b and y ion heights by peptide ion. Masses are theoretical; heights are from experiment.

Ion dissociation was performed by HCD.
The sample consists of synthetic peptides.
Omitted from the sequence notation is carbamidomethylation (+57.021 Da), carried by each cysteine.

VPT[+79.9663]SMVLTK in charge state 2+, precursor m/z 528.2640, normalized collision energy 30
147.113[8.0] y1
197.128[8.0] b2
248.160[6.0] y2
361.245[3.0] y3
378.142[2.0] b3
460.313[3.0] y4
478.730[100.0] y8²⁺
591.353[3.0] y5
596.215[1.0] b5
678.385[8.0] y6
695.283[1.0] b6
859.399[4.0] y7
956.452[4.0] y8

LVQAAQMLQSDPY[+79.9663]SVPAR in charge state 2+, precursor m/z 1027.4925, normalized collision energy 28
175.119[10.0] y1
213.160[5.0] b2
341.218[23.0] b3
343.209[69.0] y3
412.255[12.0] b4
442.277[4.0] y4
483.293[16.0] b5
529.309[4.0] y5
611.351[12.0] b6
742.392[29.0] b7
855.476[19.0] b8
869.392[100.0] y7
983.534[6.0] b9
984.419[28.0] y8
1071.451[49.0] y9
1185.593[4.0] b11
1312.593[44.0] y11
1443.634[32.0] y12
1642.729[13.0] y14

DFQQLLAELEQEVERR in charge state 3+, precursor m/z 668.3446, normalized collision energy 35
175.119[16.0] y1
263.103[16.0] b2
280.169[1.0] y4²⁺
331.220[14.0] y2
391.161[9.0] b3
408.720[8.0] y6²⁺
473.241[2.0] y7²⁺
519.220[2.0] b4
529.783[14.0] y8²⁺
559.331[1.0] y4
594.304[14.0] y9²⁺
629.823[64.0] y10²⁺
632.304[2.0] b5
686.365[100.0] y11²⁺
742.907[92.0] y12²⁺
806.936[89.0] y13²⁺
816.432[4.0] y6
870.966[53.0] y14²⁺
945.475[2.0] y7
1371.723[1.0] y11

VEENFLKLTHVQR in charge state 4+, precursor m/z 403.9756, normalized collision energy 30
175.119[46.0] y1
214.122[7.0] y5³⁺
229.118[60.0] b2
270.156[61.0] y4²⁺
303.178[43.0] y2
320.680[51.0] y5²⁺
332.210[3.0] y8³⁺
358.161[33.0] b3
377.222[78.0] y6²⁺
381.233[6.0] y9³⁺
402.246[76.0] y3
419.247[15.0] y10³⁺
441.269[29.0] y7²⁺
480.261[36.0] b12³⁺
497.811[14.0] y8²⁺
539.305[76.0] y4
628.367[33.0] y10²⁺
640.353[100.0] y5
719.888[4.0] b12²⁺
753.437[82.0] y6
881.532[7.0] y7

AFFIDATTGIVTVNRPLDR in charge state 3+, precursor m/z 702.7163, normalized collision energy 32
175.119[20.0] y1
219.113[29.0] b2
366.181[18.0] b3
479.265[1.0] b4
500.283[3.0] y4
535.309[2.0] y9²⁺
620.362[9.0] y11²⁺
665.329[1.0] b6
670.886[13.0] y12²⁺
721.410[24.0] y13²⁺
756.928[43.0] y14²⁺
814.442[100.0] y15²⁺
852.459[2.0] b16²⁺
867.425[3.0] b8
870.984[48.0] y16²⁺
944.518[43.0] y17²⁺
1037.530[1.0] b10
1239.717[1.0] y11

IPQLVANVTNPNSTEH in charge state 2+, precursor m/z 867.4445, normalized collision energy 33
156.077[54.0] y1
211.144[11.0] b2
285.119[9.0] y2
339.203[100.0] b3
386.167[8.0] y3
452.287[33.0] b4
473.199[15.0] y4
551.355[15.0] b5
587.242[5.0] y5
622.392[7.0] b6
684.295[85.0] y6
736.435[7.0] b7
798.338[20.0] y7
810.902[10.0] y15²⁺
835.504[5.0] b8
899.385[29.0] y8
936.551[2.0] b9
998.454[11.0] y9
1050.594[4.0] b10
1112.497[19.0] y10
1183.534[36.0] y11
1282.602[20.0] y12
1395.686[12.0] y13
1523.745[2.0] y14

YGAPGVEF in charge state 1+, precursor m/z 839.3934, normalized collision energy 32
221.092[8.0] b2
292.129[4.0] b3
295.129[7.0] y2
394.197[3.0] y3
545.272[11.0] b6
548.271[100.0] y5
619.309[8.0] y6
674.314[4.0] b7

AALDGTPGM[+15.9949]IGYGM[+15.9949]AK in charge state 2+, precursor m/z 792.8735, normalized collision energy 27
143.081[9.0] b2
147.113[2.0] y1
218.150[3.0] y2
256.166[8.0] b3
365.185[2.0] y3
371.193[12.0] b4
422.207[11.0] y4
428.214[3.0] b5
528.746[38.0] y10²⁺
529.262[31.0] b6
579.270[6.0] y11²⁺
585.270[4.0] y5
642.292[18.0] y6
665.294[1.0] y13²⁺
721.836[5.0] y14²⁺
755.376[8.0] y7
830.371[1.0] b9
902.411[2.0] y8
943.455[1.0] b10
959.432[7.0] y9
1056.485[100.0] y10
1157.533[4.0] y11
1214.554[10.0] y12
1329.581[8.0] y13

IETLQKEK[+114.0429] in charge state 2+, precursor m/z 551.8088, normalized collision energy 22
243.134[66.0] b2
261.156[16.0] y1
344.182[18.0] b3
390.198[5.0] y2
421.735[5.0] b7²⁺
430.745[22.0] y6²⁺
457.266[8.0] b4
495.267[17.0] y7²⁺
518.293[24.0] y3
585.324[7.0] b5
646.352[27.0] y4
759.436[22.0] y5
842.462[10.0] b7
860.484[100.0] y6
989.526[9.0] y7